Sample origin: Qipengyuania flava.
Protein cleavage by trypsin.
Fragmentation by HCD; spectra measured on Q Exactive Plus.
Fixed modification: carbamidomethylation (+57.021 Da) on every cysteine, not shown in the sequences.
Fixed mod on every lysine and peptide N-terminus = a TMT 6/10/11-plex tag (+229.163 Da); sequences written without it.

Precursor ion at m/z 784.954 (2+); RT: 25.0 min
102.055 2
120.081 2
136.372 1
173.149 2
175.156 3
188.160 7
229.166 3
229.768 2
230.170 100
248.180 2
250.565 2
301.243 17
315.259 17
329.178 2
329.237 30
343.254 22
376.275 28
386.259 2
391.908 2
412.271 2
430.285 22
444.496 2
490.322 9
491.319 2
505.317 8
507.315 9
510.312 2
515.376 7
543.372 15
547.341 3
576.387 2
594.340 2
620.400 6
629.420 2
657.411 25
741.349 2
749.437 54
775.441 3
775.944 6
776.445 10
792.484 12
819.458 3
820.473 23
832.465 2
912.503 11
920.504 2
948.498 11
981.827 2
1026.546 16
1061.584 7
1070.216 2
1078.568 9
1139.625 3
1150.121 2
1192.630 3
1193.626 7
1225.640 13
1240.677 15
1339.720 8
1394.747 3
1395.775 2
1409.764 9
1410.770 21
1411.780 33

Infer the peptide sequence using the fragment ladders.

Precursor m/z 784.954 at 2+ works out to 1567.893 Da neutral mass.

Reading the y ions from the C-terminus, with water plus a proton (19.018) as the start:
y1 376.275: +357.257 = K(+229.16)
y2 505.317: +129.042 = E
y4 749.437: +244.120 = a gap that fits F + P, or L/I + M (order open)
y5 912.503: +163.066 = Y
y6 1026.546: +114.043 = N
y7 1139.625: +113.079 = L/I
y8 1240.677: +101.052 = T
What remains between the final y ion and the whole peptide (MH+)? 328.22 = V with the terminal +229.16

b ladder, read from the N-terminal end, beginning with a proton (1.007):
b1 329.237: +328.230 = V with the terminal +229.16
b2 430.285: +101.048 = T
b3 543.372: +113.087 = L/I
b4 657.411: +114.039 = N
b5 820.473: +163.062 = Y
b(n) 1193.626: +373.153 = an unread stretch
From the last b ion to the whole peptide (MH+ - H2O): 357.26 = K(+229.16)

Result: VTLNY(244.120 Da)EK, incomplete where a mass is shown. Mass does not tell L from I, so L stands for either.

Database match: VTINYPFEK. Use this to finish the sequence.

Gap 244.120 -> PF (244.121)
Peptide mass: 1567.902 Da (calculated).

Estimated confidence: secure
Fragment ions: 230.17 [intact tag] | 749.44 [y4] | 329.24 [b1] | 376.28 [y1] | 657.41 [b4] | 820.47 [b5] | 430.29 [b2] | 301.24 [a1] | 1026.55 [y6] | 1240.68 [y8] | 543.37 [b3] | 792.48 [a5] | 912.50 [y5] | 776.45 [precursor-17^2] | 505.32 [y2] | 1193.63 [b8] | 515.38 [a3] | 775.94 [precursor-18^2] | 1139.63 [y7] | 120.08 [F immonium] | 629.42 [a4] | 102.06 [E immonium] | 412.27 [b2-18]